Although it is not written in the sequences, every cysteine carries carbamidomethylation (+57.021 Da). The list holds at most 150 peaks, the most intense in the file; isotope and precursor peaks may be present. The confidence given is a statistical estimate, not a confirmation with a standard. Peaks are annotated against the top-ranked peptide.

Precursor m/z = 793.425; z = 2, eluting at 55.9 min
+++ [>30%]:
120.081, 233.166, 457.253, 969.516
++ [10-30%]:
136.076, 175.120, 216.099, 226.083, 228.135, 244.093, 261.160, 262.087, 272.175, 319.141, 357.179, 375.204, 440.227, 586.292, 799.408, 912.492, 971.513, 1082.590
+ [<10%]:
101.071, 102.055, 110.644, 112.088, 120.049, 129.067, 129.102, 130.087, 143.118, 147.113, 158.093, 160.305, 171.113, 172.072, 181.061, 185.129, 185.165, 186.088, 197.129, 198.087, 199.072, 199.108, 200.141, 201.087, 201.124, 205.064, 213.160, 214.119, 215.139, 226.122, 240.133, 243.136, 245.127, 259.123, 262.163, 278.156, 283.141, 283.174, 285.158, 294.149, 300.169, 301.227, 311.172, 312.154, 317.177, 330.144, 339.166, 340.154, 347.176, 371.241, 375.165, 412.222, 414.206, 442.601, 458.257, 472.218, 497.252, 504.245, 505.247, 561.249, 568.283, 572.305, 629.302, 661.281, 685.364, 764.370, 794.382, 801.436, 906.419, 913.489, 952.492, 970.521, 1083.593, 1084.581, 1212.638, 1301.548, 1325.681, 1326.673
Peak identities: 175.120 -> y1; 457.253 -> y4; 586.292 -> y5; 685.364 -> y6; 799.408 -> y7; 912.492 -> y8; 969.516 -> y9; 1082.590 -> y10; 1325.681 -> y12; 261.160 -> b2; 375.204 -> b3; 504.245 -> b4; 158.093 -> y1-NH3; 440.227 -> y4-NH3; 568.283 -> y5-H2O; 952.492 -> y9-NH3; 233.166 -> a2; 143.118 -> int IG-CO; 171.113 -> int IG; 186.088 -> int GQ; 200.141 -> int LN-CO; 214.119 -> int NV; 215.139 -> int EI-CO; 216.099 -> int NE-CO; 226.083 -> int NE-H2O; 228.135 -> int LN; 243.136 -> int EI; 244.093 -> int NE; 283.141 -> int PGQ; 285.158 -> int GIN; 339.166 -> int LNE-H2O; 357.179 -> int LNE; 101.071 -> imm(Q); 102.055 -> imm(E); 112.088 -> imm(R-NH3); 120.081 -> imm(F); 262.163 -> b2 isotope; 458.257 -> y4 isotope; 505.247 -> b4 isotope; 913.489 -> y8 isotope; 970.521 -> y9 isotope; 1083.593 -> y10 isotope
Shortlist:
  FLNEIGINVEPGQR: 0.99
Calculated mass: 1584.8260 Da
Explained intensity: 71%
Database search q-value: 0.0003
Protein match: TolC family type I secretion outer membrane protein (HMPREF9195_01092, A0AA87TF24)
Residues: 209-222
Neutral mass: 1584.835 Da
Order taken from the database: F1-L2, P11-Q13

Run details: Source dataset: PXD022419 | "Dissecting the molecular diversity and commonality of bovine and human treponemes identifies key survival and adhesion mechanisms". Recorded for this sample: organism: Treponema sp. T19; material: cell pellet. Cleaved with trypsin. Tandem mass spectra were obtained on Q Exactive.